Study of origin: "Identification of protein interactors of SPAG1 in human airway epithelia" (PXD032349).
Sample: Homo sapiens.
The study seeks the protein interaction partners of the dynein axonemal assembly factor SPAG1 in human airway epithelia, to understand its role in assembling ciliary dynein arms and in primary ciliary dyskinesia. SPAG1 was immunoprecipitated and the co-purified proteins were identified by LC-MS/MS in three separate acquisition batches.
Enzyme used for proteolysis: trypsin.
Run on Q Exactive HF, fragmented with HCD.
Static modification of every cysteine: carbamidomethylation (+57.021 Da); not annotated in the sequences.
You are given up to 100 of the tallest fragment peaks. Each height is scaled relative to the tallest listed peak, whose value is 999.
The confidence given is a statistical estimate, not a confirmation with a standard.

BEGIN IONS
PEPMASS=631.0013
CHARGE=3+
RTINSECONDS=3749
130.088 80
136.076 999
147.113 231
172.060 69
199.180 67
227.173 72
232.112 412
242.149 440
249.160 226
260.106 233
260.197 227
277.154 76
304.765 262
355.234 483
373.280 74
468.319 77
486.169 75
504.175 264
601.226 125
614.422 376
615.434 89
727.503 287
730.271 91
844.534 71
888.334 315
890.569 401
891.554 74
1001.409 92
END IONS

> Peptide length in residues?
Peptide length = 16 residues.

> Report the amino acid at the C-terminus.
Lysine, written K.

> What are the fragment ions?
136.076 = immonium Y | 355.234 = int. LLQ | 242.149 = int. LQ | 232.112 = a2 | 890.569 = y7 | 614.422 = y5 | 888.334 = b8 | 727.503 = y6 | 504.175 = b4 | 260.106 = b2 | 147.113 = y1 | 260.197 = y2 | 249.160 = int. LY-CO | 601.226 = b5 | 1001.409 = b9 | 730.271 = b6 | 130.088 = y1-NH3 | 468.319 = int. LLQI | 277.154 = int. LY | 486.169 = b4-H2O | 373.280 = y3 | 227.173 = int. LL | 199.180 = int. LL-CO

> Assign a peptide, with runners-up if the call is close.
CVEDPETGLYLLQIIK [near certain, 99%]